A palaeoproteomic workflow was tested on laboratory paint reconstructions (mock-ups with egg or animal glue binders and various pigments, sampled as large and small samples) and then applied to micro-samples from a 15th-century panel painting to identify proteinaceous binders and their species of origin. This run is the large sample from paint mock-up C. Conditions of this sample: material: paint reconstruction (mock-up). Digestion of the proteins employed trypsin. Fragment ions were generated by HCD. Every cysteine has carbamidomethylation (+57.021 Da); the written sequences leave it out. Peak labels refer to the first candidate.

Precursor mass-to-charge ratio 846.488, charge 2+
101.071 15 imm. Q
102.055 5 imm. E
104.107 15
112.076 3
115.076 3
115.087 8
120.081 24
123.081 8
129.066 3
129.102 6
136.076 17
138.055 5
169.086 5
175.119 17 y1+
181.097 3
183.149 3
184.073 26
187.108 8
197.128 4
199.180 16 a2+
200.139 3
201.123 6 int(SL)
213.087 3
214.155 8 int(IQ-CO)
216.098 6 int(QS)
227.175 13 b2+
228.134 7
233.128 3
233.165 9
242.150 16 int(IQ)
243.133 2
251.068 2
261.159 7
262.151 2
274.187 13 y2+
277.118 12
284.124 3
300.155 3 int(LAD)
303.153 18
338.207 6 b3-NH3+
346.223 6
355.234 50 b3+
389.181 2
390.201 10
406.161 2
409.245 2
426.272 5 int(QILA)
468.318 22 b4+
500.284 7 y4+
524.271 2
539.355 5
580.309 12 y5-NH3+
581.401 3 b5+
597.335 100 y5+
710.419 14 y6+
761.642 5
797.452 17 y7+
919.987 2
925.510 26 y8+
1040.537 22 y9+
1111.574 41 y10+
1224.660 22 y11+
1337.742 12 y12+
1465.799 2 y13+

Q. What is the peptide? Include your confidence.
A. LIQILADQSLPPEVR
Probability: 99%